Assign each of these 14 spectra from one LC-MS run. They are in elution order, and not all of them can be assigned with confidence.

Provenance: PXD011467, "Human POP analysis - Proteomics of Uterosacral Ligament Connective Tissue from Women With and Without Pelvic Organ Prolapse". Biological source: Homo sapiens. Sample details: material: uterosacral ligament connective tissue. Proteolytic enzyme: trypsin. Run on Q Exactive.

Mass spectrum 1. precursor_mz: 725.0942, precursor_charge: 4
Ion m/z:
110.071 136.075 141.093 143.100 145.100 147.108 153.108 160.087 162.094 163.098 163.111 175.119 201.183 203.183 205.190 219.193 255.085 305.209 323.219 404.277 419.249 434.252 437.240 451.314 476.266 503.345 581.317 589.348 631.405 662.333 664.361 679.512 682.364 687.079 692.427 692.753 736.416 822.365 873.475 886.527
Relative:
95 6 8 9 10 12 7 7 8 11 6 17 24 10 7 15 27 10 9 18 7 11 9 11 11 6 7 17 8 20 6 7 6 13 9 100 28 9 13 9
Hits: {"[iTRAQ8plex]-NGADC[Carbamidomethyl]PC[Carbamidomethyl]HQLDNLSHHFLIMGR at M+1": "65%", "[iTRAQ8plex]-NGADC[Carbamidomethyl]PC[Carbamidomethyl]HQLDN[Deamidated]LSHHFLIMGR": "15%", "[iTRAQ8plex]-NGADC[Carbamidomethyl]PC[Carbamidomethyl]HQ[Deamidated]LDNLSHHFLIMGR": "5%"}
The 1 Da shift has two readings: isotope or deamidation.
Peak annotations under the best match: immonium H 110.07 | y6 736.42 | b4 662.33 | y5 589.35 | y1 175.12 | y7 873.48 | y4 476.27 | y7(2+) 437.24 | b5 822.37 | b1 419.25

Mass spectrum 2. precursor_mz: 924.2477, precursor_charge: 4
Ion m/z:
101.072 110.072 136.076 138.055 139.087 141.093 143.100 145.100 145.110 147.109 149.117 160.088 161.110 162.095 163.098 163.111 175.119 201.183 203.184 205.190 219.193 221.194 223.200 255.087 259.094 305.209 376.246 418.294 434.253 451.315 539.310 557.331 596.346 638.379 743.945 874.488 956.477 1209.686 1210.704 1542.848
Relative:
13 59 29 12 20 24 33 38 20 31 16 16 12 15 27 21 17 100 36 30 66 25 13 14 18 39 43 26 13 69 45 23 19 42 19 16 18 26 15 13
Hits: {"[iTRAQ8plex]-LVRPEVDVMC[Carbamidomethyl]TAFHDNEETFLK[iTRAQ8plex]K[iTRAQ8plex] at M+3": "50%", "[iTRAQ8plex]-LVRPEVDVMC[Carbamidomethyl]TAFHDN[Deamidated]EETFLK[iTRAQ8plex]K[iTRAQ8plex] at M+2": "5%"}
The 1 Da shift has two readings: isotope or deamidation.
Peak annotations under the best match: y1 451.32 | immonium H 110.07 | b1 418.29 | b7(2+) 557.33

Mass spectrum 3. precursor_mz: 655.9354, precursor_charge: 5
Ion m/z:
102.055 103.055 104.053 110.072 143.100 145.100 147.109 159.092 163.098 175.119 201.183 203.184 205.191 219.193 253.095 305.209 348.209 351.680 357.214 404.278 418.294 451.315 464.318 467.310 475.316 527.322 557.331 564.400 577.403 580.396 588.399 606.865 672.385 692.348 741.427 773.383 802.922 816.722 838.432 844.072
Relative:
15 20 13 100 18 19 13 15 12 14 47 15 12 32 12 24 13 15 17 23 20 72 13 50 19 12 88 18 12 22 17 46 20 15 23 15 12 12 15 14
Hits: {"[iTRAQ8plex]-LVRPEVDVMC[Carbamidomethyl]TAFH[Oxidation]DNEETFLK[iTRAQ8plex] at M+1": "70%"}
Peak annotations: immonium H 110.07 | b7(2+) 557.33 | y1 451.32 | b8(2+) 606.87 | tag ion 305.21 | b1 418.29 | b9(2+) 672.39 | y2 564.40 | b12(2+) 838.43 | immonium E 102.06 | immonium M 104.05 | b11(2+) 802.92

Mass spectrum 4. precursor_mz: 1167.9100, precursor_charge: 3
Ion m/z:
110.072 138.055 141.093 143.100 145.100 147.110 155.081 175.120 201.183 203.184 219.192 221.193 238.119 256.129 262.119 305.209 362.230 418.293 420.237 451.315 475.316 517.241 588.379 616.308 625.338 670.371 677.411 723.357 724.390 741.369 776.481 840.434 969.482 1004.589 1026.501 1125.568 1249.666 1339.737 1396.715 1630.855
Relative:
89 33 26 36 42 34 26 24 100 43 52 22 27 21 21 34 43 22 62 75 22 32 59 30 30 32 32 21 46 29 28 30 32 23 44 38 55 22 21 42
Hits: {"[iTRAQ8plex]-DFSSVEGVSMEP[Oxidation]GTFNVFPC[Carbamidomethyl]YQLHK[iTRAQ8plex] at M+2": "80%", "[iTRAQ8plex]-DFSSVEGVSM[Oxidation]EPGTFNVFPC[Carbamidomethyl]YQLHK[iTRAQ8plex] at M+2": "10%"}
The site of the modification is ambiguous.
Peak annotations under the best match: immonium H 110.07 | y1 451.32 | b1 420.24 | y2 588.38 | y7 1249.67 | b7 1026.50 | b8 1125.57 | tag ion 305.21 | b6 969.48 | b5 840.43 | y7(2+) 625.34 | b4 741.37 | b4-H2O 723.36 | y8 1396.72

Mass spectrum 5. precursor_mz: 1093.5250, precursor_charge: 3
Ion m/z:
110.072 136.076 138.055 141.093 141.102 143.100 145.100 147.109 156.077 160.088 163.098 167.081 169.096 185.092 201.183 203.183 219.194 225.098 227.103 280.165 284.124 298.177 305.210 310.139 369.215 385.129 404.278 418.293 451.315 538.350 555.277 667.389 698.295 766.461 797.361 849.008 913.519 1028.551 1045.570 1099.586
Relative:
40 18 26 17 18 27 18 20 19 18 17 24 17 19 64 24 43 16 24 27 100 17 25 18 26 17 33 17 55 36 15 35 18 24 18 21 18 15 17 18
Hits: {"SHC[Carbamidomethyl]IAEVENDEMPADLPSLAADFVESK[iTRAQ8plex]": "90%"}
Peak annotations: internal-PAD 284.12 | y1 451.32 | immonium H 110.07 | y2 538.35 | y3 667.39 | internal-LPS-H2O 280.17 | internal-PSLA 369.22 | tag ion 305.21 | y4 766.46 | b7 797.36 | y7 1099.59 | b6 698.30 | y5 913.52 | b3 385.13 | internal-LPS 298.18 | b2 225.10 | y6 1028.55 | internal-PSLAAD 555.28

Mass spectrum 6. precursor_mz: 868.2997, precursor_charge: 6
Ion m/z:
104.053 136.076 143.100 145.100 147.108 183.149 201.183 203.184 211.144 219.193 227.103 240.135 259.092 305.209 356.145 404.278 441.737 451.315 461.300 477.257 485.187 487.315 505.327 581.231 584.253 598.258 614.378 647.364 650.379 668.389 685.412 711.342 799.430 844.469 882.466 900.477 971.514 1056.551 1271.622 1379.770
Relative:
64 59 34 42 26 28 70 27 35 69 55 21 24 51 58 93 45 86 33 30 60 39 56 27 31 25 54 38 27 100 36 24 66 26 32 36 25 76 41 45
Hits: {"[iTRAQ8plex]-VTYMTAQGDPEEEVIGTVMVPGSQNNLLLK[iTRAQ8plex]PLLPDTEYK[iTRAQ8plex] at M+2": "65%", "[iTRAQ8plex]-VTYMTAQGDPEEEVIGTVMVPGSQNN[Deamidated]LLLK[iTRAQ8plex]PLLPDTEYK[iTRAQ8plex] at M+1": "10%", "[iTRAQ8plex]-VTYMTAQGDPEEEVIGTVMVPGSQN[Deamidated]NLLLK[iTRAQ8plex]PLLPDTEYK[iTRAQ8plex] at M+1": "10%"}
The 1 Da shift has two readings: isotope or deamidation.
Peak annotations under the best match: b3 668.39 | b1 404.28 | y1 451.32 | y6 1056.55 | b4 799.43 | immonium M 104.05 | internal-PEEE 485.19 | immonium Y 136.08 | internal-PEE 356.15 | b2 505.33 | internal-PE 227.10 | y2 614.38 | tag ion 305.21 | y9 1379.77 | b9 1271.62 | b2-H2O 487.32 | b5 900.48 | internal-PL 211.14 | b5-H2O 882.47 | internal-PEEEV 584.25 | internal-PL-CO 183.15 | b3-H2O 650.38 | y4 844.47 | b6 971.51 | internal-PGSQNN 598.26 | internal-EE 259.09

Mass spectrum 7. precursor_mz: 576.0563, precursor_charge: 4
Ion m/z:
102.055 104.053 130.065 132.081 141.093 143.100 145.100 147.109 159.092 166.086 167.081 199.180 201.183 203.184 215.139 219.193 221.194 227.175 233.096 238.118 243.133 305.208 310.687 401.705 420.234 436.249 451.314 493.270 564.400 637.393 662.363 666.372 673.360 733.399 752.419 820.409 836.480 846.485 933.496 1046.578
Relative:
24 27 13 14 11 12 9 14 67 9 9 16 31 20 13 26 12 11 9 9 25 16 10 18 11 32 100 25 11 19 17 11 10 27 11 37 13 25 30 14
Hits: {"[iTRAQ8plex]-MGPTELLIEMEDWK[iTRAQ8plex] at M+1": "99%"}
Peak annotations: y1 451.31 | immonium W 159.09 | b5 820.41 | b1 436.25 | b6 933.50 | immonium M 104.05 | internal-EL 243.13 | b2 493.27 | immonium E 102.06 | y2 637.39 | internal-LL-CO 199.18 | tag ion 305.21 | b7 1046.58 | internal-EL-CO 215.14 | internal-LL 227.18 | y3 752.42 | y2-NH3(2+) 310.69 | b4-H2O 673.36

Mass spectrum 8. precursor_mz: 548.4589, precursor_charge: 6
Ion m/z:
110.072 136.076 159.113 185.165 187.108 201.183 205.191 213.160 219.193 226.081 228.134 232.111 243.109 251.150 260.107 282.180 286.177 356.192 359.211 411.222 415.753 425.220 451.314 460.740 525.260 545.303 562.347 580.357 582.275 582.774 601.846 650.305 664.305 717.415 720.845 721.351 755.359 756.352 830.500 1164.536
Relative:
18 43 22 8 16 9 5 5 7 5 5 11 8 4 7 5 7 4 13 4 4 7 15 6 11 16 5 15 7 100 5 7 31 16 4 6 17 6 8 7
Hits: {"[iTRAQ8plex]-RMPC[Carbamidomethyl]AEDYLSVVLNQLC[Carbamidomethyl]VLHEK[iTRAQ8plex] at M+3": "65%", "[iTRAQ8plex]-RMPC[Carbamidomethyl]AEDYLSVVLN[Deamidated]QLC[Carbamidomethyl]VLHEK[iTRAQ8plex] at M+2": "25%", "[iTRAQ8plex]-RMPC[Carbamidomethyl]AEDYLSVVLNQ[Deamidated]LC[Carbamidomethyl]VLHEK[iTRAQ8plex] at M+2": "10%"}
The 1 Da shift has two readings: isotope or deamidation.
Peak annotations under the best match: b7(2+) 582.77 | immonium Y 136.08 | b8(2+) 664.31 | internal-SV-CO 159.11 | immonium H 110.07 | b10-H2O(2+) 755.36 | y6(2+) 545.30 | internal-SV 187.11 | y3 717.42 | y2 580.36 | y1 451.31 | y3(2+) 359.21 | b6(2+) 525.26 | internal-C[Carbamidomethyl]V-CO 232.11 | y4 830.50 | internal-NQ 243.11 | internal-VL-CO 185.17 | b7 1164.54 | b4(2+) 425.22 | internal-SVV 286.18 | internal-C[Carbamidomethyl]V 260.11 | b5(2+) 460.74 | b9(2+) isotope 721.35 | internal-VL 213.16 | y2-H2O 562.35 | internal-LN 228.13 | y7(2+) 601.85 | internal-LNQ 356.19 | y4(2+) 415.75 | b9(2+) 720.85 | internal-LH 251.15

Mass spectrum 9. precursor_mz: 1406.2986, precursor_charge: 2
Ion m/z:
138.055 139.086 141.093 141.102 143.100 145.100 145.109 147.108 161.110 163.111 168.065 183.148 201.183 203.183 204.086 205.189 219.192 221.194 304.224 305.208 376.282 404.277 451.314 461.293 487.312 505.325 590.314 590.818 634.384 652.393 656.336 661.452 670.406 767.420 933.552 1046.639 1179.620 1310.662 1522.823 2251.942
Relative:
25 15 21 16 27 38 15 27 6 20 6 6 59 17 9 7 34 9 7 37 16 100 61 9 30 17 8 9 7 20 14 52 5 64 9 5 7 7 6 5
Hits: {"[iTRAQ8plex]-VTFN[Deamidated]GLNQMIVIELGTNPLK[iTRAQ8plex] at M+1": "85%"}
Peak annotations: b1 404.28 | b4 767.42 | y1 451.31 | y3 661.45 | tag ion 305.21 | b2-H2O 487.31 | b3 652.39 | b2 505.33 | a1 376.28 | y6 933.55 | b9 1310.66 | b3-H2O 634.38 | b8 1179.62 | b11 1522.82 | y7 1046.64

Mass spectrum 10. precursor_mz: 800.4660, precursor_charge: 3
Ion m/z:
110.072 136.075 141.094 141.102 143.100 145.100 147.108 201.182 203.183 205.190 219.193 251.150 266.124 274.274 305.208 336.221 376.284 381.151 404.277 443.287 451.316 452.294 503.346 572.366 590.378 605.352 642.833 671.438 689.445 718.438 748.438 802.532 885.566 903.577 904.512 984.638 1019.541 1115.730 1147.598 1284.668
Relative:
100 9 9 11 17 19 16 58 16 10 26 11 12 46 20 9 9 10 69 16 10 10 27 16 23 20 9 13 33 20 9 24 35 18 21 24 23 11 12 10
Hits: {"[iTRAQ8plex]-VVSVLTVLHQDWLN[Ammonia-loss]GK[iTRAQ8plex]": "75%"}
Peak annotations: immonium H 110.07 | b1 404.28 | b6-H2O 885.57 | b4 689.45 | b2 503.35 | b5 802.53 | b7-H2O 984.64 | b3 590.38 | y6 1019.54 | y5 904.51 | y3 605.35 | y4 718.44 | b6 903.58 | b3-H2O 572.37 | b4-H2O 671.44 | internal-HQ 266.12 | y7 1147.60 | b8 1115.73 | internal-LH 251.15 | y8 1284.67 | y1 451.32 | internal-HQD 381.15 | a1 376.28 | y8(2+) 642.83 | b11(2+) 748.44

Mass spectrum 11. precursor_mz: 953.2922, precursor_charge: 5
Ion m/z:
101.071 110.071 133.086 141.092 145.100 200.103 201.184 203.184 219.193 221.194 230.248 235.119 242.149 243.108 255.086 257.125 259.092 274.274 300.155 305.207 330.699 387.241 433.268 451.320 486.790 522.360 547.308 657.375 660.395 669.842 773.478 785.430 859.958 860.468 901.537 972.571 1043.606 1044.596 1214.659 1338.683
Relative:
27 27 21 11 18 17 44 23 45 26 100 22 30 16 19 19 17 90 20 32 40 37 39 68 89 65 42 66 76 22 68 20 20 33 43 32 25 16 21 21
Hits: {"[iTRAQ8plex]-QNLLQAAGNVGQASGELLQQIGESDTDPHFQDALM[Oxidation]QLAK[iTRAQ8plex] at M+2": "70%", "[iTRAQ8plex]-QNLLQAAGNVGQASGELLQQIGESDTDP[Oxidation]HFQDALMQLAK[iTRAQ8plex] at M+2": "10%"}
The site of the modification is ambiguous.
Peak annotations under the best match: b3 660.40 | b4 773.48 | y1 451.32 | b5 901.54 | b2 547.31 | b1 433.27 | b6 972.57 | immonium Q 101.07 | immonium H 110.07 | b7 1043.61 | b9 1214.66 | internal-GEL 300.16 | y12(2+) 859.96 | internal-GQA 257.13 | internal-AAG 200.10 | internal-AGN 243.11

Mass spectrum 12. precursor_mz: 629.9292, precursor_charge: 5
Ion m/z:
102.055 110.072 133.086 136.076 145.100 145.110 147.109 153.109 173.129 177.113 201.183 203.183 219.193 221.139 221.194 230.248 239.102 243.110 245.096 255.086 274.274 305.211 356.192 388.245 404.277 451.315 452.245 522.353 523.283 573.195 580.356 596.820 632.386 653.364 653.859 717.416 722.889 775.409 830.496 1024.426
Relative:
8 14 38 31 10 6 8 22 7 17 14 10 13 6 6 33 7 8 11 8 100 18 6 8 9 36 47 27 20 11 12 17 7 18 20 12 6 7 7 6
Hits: {"[iTRAQ8plex]-M[Oxidation]PC[Carbamidomethyl]AEDYLSVVLNQLC[Carbamidomethyl]VLHEK[iTRAQ8plex] at M+3": "90%"}
Peak annotations: b1 452.25 | y1 451.32 | immonium Y 136.08 | tag ion 305.21 | immonium H 110.07 | y3 717.42 | y2 580.36 | internal-PC[Carbamidomethyl]AED 573.20 | immonium E 102.06 | y4 830.50 | y9(2+) 722.89 | internal-LNQ 356.19 | b6 1024.43

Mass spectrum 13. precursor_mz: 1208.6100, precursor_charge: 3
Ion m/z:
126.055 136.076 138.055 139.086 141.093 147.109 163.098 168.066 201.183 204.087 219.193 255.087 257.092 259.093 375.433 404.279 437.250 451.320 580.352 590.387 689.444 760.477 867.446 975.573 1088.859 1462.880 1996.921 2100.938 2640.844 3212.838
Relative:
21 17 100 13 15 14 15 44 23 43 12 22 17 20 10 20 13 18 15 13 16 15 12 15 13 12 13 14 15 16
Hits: {"[iTRAQ8plex]-VSVVANTPSGPVEAFDFDEYQPEM[Oxidation]LEK[iTRAQ8plex] at M+1": "40%", "[iTRAQ8plex]-VSVVANTPSGPVEAFDFDEYQP[Oxidation]EMLEK[iTRAQ8plex] at M+1": "15%", "[iTRAQ8plex]-VSVVANTP[Oxidation]SGPVEAFDFDEYQPEMLEK[iTRAQ8plex] at M+1": "15%", "[iTRAQ8plex]-VSVVANTPSGP[Oxidation]VEAFDFDEYQPEMLEK[iTRAQ8plex] at M+1": "15%"}
The site of the modification is ambiguous.
Peak annotations under the best match: b1 404.28 | y1 451.32 | immonium Y 136.08 | b4 689.44 | b5 760.48 | b7 975.57 | y2 580.35 | b3 590.39

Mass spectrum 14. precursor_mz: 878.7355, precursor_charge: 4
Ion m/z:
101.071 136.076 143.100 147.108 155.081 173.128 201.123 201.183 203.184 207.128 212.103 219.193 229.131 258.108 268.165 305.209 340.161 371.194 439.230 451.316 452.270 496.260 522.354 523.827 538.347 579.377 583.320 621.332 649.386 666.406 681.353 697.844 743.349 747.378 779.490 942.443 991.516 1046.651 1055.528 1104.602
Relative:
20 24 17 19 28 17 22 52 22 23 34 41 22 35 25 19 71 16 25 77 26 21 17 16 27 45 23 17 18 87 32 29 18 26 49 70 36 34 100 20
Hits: {"[iTRAQ8plex]-FMC[Carbamidomethyl]AQLPNQVLESISIIDTPGILSGAK[iTRAQ8plex] at M+1": "90%"}
Peak annotations: b6 1055.53 | y4 666.41 | y1 451.32 | internal-PNQ 340.16 | b5 942.44 | y5 779.49 | y3 579.38 | internal-PN 212.10 | y8 1046.65 | internal-PNQVLE 681.35 | internal-PG 155.08 | internal-PNQV 439.23 | internal-PGI 268.17 | b2 583.32 | internal-SI 201.12 | immonium Q 101.07 | tag ion 305.21 | y4-NH3 649.39 | b3 743.35 | internal-SI-CO 173.13 | y2 522.35 | y8(2+) 523.83